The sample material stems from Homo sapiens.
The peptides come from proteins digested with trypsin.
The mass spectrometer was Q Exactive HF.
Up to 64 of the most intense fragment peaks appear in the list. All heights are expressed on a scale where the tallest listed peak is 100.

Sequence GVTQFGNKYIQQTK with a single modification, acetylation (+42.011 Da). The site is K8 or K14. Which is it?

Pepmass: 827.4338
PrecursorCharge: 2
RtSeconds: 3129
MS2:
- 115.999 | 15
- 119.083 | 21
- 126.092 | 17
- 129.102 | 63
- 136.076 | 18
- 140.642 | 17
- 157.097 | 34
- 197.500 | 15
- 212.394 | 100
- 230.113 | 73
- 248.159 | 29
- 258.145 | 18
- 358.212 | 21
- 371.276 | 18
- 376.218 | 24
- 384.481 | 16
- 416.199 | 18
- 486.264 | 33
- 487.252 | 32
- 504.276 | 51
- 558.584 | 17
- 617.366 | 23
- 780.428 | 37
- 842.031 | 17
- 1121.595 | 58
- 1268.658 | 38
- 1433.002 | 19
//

With the modification on K8 there is a fit to y2 at 248.159, y4 at 504.276 and y6 at 780.428; with it on K14 there is not. The answer is K8, corresponding to GVTQFGNK[Acetyl]YIQQTK.

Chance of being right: 99%
Interpreted peaks: y2 at 248.16, y3 at 376.22, y4 at 504.28, y5 at 617.37, y6 at 780.43, y9 at 1121.60, y10 at 1268.66, b2 at 157.10, b3 at 258.15, y3-H2O at 358.21, y4-H2O at 486.26, y4-NH3 at 487.25, a2 at 129.10, internal-TQ at 230.11, imm(K(ac)-NH3) at 126.09, imm(Y) at 136.08